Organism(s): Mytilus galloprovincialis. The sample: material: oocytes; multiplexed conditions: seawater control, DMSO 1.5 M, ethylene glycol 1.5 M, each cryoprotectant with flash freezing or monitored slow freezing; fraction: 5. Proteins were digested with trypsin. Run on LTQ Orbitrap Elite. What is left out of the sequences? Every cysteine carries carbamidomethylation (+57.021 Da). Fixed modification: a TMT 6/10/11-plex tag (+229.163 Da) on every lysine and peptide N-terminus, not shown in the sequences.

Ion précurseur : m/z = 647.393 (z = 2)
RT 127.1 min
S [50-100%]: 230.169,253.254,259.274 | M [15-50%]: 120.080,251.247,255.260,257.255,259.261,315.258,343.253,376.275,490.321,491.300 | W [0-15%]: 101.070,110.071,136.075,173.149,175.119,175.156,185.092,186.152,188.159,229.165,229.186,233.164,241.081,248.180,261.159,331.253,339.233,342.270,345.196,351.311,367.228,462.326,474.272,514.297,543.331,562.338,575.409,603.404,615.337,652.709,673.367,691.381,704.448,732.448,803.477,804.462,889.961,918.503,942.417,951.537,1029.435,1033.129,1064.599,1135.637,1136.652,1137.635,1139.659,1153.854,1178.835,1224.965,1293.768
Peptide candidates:
  LFIEAN[+0.9840]K	0.99
Modified residues: deamidation on N6
Monoisotopic mass: 1292.7746 Da
Backbone bonds with an ion: 6 of 6
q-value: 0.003
Species: Mytilus galloprovincialis
Precursor neutral mass: 1292.771 Da
Fragment matches:
y_1 376.275
y_2 491.300
y_3 562.338
y_4 691.381
y_5 804.462
y_6 951.537
b_1 343.253
b_2 490.321
b_3 603.404
b_4 732.448
b_5 803.477
b_6 918.503
y_2-NH3 474.272
y_4-H2O 673.367
a_1 315.258
a_2 462.326
a_3 575.409
a_4 704.448
Imm-F 120.080
tag ion 230.169